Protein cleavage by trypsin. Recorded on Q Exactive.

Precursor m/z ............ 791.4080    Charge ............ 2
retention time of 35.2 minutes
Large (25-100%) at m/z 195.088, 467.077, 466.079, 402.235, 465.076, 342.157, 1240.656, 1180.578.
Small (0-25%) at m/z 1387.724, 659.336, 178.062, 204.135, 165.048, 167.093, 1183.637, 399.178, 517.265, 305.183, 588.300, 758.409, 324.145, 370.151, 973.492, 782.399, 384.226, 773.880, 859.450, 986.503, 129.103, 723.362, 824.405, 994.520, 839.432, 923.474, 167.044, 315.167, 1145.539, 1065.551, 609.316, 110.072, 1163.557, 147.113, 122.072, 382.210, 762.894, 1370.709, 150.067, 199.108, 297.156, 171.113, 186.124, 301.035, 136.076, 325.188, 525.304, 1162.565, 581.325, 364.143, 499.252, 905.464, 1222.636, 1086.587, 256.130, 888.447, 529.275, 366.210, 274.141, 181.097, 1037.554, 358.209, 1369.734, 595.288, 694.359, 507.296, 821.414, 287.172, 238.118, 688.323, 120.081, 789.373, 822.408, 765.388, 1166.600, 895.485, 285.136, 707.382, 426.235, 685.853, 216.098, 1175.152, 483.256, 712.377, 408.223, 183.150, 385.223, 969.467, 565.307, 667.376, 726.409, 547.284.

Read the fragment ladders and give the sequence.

The precursor ion (m/z 791.4080, charge 2+) has a neutral mass of 1580.801 Da.

Take water plus a proton (19.018) as the start and read the y series from the C-terminus:
y1 147.113: +128.095 = K
y2 204.135: +57.022 = G
y3 305.183: +101.048 = T
y4 402.235: +97.052 = P
y5 517.265: +115.030 = D
y6 588.300: +71.035 = A
y7 659.336: +71.036 = A
y8 758.409: +99.073 = V
y9 859.450: +101.041 = T
y10 973.492: +114.042 = N
y11 1086.587: +113.095 = L/I
y12 1183.637: +97.050 = P
y13 1240.656: +57.019 = G
y14 1387.724: +147.068 = F
Last y -> MH+ (whole peptide): 194.08 = a gap (could be G + H, in either order)

For the b series, read from the N-terminus and start from a proton (1.007):
b2 195.088: +194.081 = a gap (could be G + H, in either order)
b3 342.157: +147.069 = F
b4 399.178: +57.021 = G
b6 609.316: +210.138 = a gap (could be L/I + P, in either order)
b7 723.362: +114.046 = N
b8 824.405: +101.043 = T
b9 923.474: +99.069 = V
b10 994.520: +71.046 = A
b11 1065.551: +71.031 = A
b12 1180.578: +115.027 = D

Combined: (194.081 Da)FGPLNTVAADPTGK. These steps give only the mass of each gap. Any L could be I.

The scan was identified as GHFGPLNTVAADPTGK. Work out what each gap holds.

The gap of 194.081 is GH, calculated 194.080.
Whole peptide: calculated 1580.795 Da, measured 1580.801.

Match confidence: 0.99
Marked peaks: 195.088 = b2, 402.235 = y4, 342.157 = b3, 1240.656 = y13, 1180.578 = b12, 1387.724 = y14, 659.336 = y7, 204.135 = y2, 167.093 = a2, 1183.637 = y12, 399.178 = b4, 517.265 = y5, 305.183 = y3, 588.300 = y6, 758.409 = y8, 324.145 = b3-H2O, 973.492 = y10, 782.399 = prec-H2O++, 384.226 = y4-H2O, 859.450 = y9, 129.103 = y1-H2O, 723.362 = b7, 824.405 = b8, 994.520 = b10, 923.474 = b9, 315.167 = internal NTV, 1065.551 = b11, 609.316 = b6, 110.072 = immonium H, 1163.557 = b12-NH3, 147.113 = y1, 382.210 = internal GPLN, 762.894 = y15++, 1370.709 = y14-NH3, 199.108 = internal PT, 297.156 = internal NTV-H2O, 171.113 = internal VA, 186.124 = y2-H2O, 325.188 = internal PLN, 525.304 = internal PLNTV, 1162.565 = b12-H2O, 581.325 = a6, 499.252 = y5-H2O, 905.464 = b9-H2O, 1222.636 = y13-H2O, 1086.587 = y11, 256.130 = internal PTG, 181.097 = internal PT-H2O, 1037.554 = a11, 694.359 = y14++, 287.172 = y3-H2O, 238.118 = internal PTG-H2O, 120.081 = immonium F, 1166.600 = y12-NH3, 895.485 = a9, 285.136 = internal HF, 426.235 = internal PLNT, 685.853 = y14-NH3++, 216.098 = internal NT